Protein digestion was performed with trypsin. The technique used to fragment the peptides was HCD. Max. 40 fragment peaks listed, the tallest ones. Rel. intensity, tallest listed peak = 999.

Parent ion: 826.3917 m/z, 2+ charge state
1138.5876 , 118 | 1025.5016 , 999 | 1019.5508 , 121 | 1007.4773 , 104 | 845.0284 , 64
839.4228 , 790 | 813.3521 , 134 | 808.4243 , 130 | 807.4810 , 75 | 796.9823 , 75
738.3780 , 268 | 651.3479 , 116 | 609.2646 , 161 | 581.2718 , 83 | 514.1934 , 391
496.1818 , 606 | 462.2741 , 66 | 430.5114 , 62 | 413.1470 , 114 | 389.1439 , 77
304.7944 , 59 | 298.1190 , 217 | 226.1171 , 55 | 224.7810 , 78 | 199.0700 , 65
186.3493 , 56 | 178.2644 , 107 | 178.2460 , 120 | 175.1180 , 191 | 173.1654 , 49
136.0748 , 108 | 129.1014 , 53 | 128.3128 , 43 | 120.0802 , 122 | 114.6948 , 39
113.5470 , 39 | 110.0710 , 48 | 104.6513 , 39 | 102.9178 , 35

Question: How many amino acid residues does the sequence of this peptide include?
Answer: 13 amino acid residues.

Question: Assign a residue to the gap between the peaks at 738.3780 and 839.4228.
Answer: It works out to 101.0448, which fits threonine (T) (residue mass 101.0477).

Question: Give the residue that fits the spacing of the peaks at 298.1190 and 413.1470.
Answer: The gap equals 115.0280 and corresponds to aspartate (D), which has a residue mass of 115.0269.

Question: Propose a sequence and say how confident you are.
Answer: (pyro)-QWDTLWTSSEFIR
Confidence: 99%

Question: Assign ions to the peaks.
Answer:
ion	m/z
immonium F	120.0802
y1	175.1180
b2	298.1190
b3	413.1470
b4-H2O	496.1818
b4	514.1934
b5-H2O	609.2646
y5	651.3479
y6	738.3780
b6	813.3521
y7	839.4228
y8-H2O	1007.4773
y8	1025.5016
y9	1138.5876

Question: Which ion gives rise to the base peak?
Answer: For m/z 1025.5016, the assignment is y8: the last 8 residues (WTSSEFIR), charge 1+.

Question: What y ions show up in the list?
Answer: y1, y5, y6, y7, y8 and y9.

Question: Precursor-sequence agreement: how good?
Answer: Using the theoretical m/z of 826.3912, one obtains an error of +0.6 ppm.

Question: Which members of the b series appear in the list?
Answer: b2, b3, b4 and b6.